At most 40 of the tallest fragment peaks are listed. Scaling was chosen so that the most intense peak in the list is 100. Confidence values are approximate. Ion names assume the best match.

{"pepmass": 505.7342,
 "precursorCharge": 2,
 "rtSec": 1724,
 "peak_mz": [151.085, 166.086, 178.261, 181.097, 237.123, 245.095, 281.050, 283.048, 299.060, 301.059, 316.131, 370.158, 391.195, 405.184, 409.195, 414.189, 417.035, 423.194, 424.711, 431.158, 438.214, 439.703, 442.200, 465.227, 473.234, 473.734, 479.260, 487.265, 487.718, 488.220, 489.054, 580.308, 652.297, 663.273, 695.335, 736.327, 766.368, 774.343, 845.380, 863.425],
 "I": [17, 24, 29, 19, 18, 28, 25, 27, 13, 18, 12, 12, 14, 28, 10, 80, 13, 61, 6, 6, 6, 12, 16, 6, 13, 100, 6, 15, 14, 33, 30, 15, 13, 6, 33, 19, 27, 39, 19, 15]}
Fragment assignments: 166.086 y1; 237.123 y2; 479.260 y4; 580.308 y5; 695.335 y6; 766.368 y7; 863.425 y8; 245.095 b2; 316.131 b3; 431.158 b4; 774.343 b7; 845.380 b8; 423.194 b8++; 181.097 b2-CH4SO; 414.189 b8-H2O++; 473.734 p-CH4SO++
Plausible peptides:
1. M[+15.9949]PADTNKAF | 98%
Formula: C43H67N11O15S; Calculated mass: 1009.4539 Da; Mass error: -0.0 ppm; Explained intensity: 56%; Bond coverage: 7 of 8; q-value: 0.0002; Neutral mass: 1009.454 Da

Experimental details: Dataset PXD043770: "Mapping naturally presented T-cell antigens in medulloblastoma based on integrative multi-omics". Sample: Homo sapiens. Tissue lysed in CHAPS buffer; HLA-I (W6/32) and HLA-II (Tü39/L243) immunoaffinity purification, TFA elution, ultrafiltration; some ZipTip C18 desalted, others direct injection; label-free DDA on Orbitrap Fusion Lumos. Protease digestion: not performed. For these measurements the instrument was Orbitrap Fusion Lumos and fragmentation was done by CID.